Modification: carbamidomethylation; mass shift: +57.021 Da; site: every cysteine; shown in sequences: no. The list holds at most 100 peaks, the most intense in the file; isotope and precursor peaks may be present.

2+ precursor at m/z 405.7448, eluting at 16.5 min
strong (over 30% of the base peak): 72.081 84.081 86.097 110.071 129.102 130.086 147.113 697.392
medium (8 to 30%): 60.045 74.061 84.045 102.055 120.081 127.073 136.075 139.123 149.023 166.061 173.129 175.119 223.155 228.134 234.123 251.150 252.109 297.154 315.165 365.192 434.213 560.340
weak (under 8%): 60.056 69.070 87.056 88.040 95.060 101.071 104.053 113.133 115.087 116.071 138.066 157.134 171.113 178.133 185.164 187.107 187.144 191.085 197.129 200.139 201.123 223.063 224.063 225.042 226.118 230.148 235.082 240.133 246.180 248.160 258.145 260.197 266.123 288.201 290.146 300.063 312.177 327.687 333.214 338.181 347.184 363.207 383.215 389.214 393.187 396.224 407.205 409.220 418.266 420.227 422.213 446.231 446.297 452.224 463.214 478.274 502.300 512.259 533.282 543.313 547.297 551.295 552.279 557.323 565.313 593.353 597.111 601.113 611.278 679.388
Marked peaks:
m/z 147.113: y1 +K
m/z 246.180: y2 +V
m/z 333.214: y3 +S
m/z 446.297: y4 +L
m/z 560.340: y5 +N
m/z 697.392: y6 +H
m/z 251.150: b2 +LH
m/z 365.192: b3 +N
m/z 478.274: b4 +L
m/z 565.313: b5 +S
m/z 129.102: y1-H2O
m/z 130.086: y1-NH3
m/z 543.313: y5-NH3
m/z 679.388: y6-H2O
m/z 347.184: b3-H2O
m/z 547.297: b5-H2O
m/z 223.155: a2
m/z 173.129: internal LS-CO
m/z 187.107: internal SV
m/z 200.139: internal NL-CO
m/z 201.123: internal LS
m/z 228.134: internal NL
m/z 252.109: internal HN
m/z 297.154: internal NLS-H2O
m/z 315.165: internal NLS
m/z 452.224: internal HNLS
m/z 60.045: S immonium
m/z 72.081: V immonium
m/z 84.081: K-NH3 immonium
m/z 86.097: L/I immonium
m/z 87.056: N immonium
m/z 110.071: H immonium
Candidate sequences:
1. LHNLSVK, 0.99
Chemical formula: C36H63N11O10
Precursor error: -1.1 ppm
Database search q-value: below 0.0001
Protein's organism: Schistosoma mansoni

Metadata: The material is from Schistosoma mansoni. Recorded for this sample: material: male posterior third (back end); time: adult, 45 days after mouse infection; sex: male. Protein cleavage by trypsin.